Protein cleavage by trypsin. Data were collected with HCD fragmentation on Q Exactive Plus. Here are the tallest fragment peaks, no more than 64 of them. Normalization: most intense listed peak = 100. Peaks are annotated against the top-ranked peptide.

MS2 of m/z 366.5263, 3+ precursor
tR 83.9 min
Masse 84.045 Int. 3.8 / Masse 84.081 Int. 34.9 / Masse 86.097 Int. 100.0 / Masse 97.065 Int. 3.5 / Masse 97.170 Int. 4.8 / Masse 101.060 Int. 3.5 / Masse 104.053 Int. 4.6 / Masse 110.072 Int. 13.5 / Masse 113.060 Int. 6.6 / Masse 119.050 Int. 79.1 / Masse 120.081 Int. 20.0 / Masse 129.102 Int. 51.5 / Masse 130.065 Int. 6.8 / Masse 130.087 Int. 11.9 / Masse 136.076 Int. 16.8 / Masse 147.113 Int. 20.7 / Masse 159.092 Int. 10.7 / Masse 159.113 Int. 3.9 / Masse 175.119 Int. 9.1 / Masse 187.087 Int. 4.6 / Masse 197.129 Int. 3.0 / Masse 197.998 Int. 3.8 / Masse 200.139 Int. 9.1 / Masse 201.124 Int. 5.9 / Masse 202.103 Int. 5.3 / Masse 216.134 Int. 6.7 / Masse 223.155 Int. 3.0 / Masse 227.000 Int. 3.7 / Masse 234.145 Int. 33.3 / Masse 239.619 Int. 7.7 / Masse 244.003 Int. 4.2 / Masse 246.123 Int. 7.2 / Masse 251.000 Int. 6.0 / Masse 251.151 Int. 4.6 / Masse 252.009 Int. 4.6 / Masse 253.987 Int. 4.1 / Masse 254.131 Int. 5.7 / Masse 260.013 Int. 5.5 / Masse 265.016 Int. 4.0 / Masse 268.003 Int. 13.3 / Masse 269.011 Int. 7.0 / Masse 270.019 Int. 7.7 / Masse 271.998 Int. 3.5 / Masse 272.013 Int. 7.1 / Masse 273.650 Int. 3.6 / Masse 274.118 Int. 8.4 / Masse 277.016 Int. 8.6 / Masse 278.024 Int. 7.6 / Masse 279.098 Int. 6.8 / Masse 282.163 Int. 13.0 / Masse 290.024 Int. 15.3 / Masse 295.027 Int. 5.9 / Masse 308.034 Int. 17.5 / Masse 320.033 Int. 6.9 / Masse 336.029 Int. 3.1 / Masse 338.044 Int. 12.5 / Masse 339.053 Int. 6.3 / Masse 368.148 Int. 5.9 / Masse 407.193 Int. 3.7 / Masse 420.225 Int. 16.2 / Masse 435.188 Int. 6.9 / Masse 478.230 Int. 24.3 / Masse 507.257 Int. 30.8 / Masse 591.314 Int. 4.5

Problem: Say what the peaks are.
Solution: [(147.11, "y1 +K"), (234.15, "y2 +S"), (420.23, "y3 +W"), (507.26, "y4 +S"), (254.13, "y4++"), (200.14, "b2 +AK"), (478.23, "b4 +YD"), (239.62, "b4++"), (591.31, "b5 +I"), (129.10, "y1-H2O"), (130.09, "y1-NH3"), (216.13, "y2-H2O"), (202.10, "y3-NH3++"), (407.19, "internal KYD"), (84.08, "K-NH3 immonium"), (86.10, "L/I immonium"), (136.08, "Y immonium"), (159.09, "W immonium")]

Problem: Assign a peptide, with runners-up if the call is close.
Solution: AKYDISWSK
Estimated probability: 0.99

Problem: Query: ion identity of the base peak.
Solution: That's L/I immonium at m/z 86.097, in other words the immonium ion of leucine or isoleucine.

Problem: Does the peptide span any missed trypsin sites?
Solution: Number missed: 1, directly after K2.

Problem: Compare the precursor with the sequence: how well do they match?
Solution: Error in ppm: +1.6 (calculated m/z 366.5257).